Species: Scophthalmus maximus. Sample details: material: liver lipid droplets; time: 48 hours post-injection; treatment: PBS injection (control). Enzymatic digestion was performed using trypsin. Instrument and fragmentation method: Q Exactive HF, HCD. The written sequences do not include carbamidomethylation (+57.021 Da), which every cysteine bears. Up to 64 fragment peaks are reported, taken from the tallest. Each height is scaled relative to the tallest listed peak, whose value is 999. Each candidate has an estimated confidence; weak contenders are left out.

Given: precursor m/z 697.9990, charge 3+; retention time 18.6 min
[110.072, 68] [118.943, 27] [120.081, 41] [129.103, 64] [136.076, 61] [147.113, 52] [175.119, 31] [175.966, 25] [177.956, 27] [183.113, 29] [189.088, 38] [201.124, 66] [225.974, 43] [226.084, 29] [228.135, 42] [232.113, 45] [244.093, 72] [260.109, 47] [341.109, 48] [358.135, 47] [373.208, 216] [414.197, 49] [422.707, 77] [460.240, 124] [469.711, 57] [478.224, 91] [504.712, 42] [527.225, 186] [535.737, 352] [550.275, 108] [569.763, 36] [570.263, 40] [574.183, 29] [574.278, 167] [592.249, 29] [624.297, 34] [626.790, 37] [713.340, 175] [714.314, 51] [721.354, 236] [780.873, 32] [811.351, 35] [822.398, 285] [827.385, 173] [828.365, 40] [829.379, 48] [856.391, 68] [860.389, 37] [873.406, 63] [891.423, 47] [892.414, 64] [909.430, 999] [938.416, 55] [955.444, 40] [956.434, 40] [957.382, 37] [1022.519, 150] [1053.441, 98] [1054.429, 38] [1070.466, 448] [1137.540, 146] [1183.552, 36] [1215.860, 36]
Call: LNNHAYNQDISTFNSPEK (0.99)
Modifications: none; Chemical formula: C90H134N26O32; Theoretical neutral mass: 2090.9657 Da; Mass error: +4.5 ppm; Share of listed intensity explained: 82%; Order taken from the database: L1-N2, N3-A5, P16-E17
Marked peaks:
imm(H) 110.072
imm(F) 120.081
y1-18 129.103
imm(Y) 136.076
y1 147.113
int IS-18 183.113
int ST 189.088
int IS 201.124
b2 228.135
int QD 244.093
int NQD 358.135
y3 373.208
b7^2 414.197
y4 460.240
b8-17^2 469.711
b8^2 478.224
b9-17^2 527.225
b9^2 535.737
b5 550.275
y5 574.278
y11-18^2 624.297
b11-18^2 626.790
b6 713.340
y6 721.354
y7 822.398
b7 827.385
b15^2 860.389
y8-18 891.423
y8-17 892.414
y8 909.430
b8-17 938.416
b8 955.444
y9 1022.519
b9-17 1053.441
b9 1070.466
y10 1137.540
b10 1183.552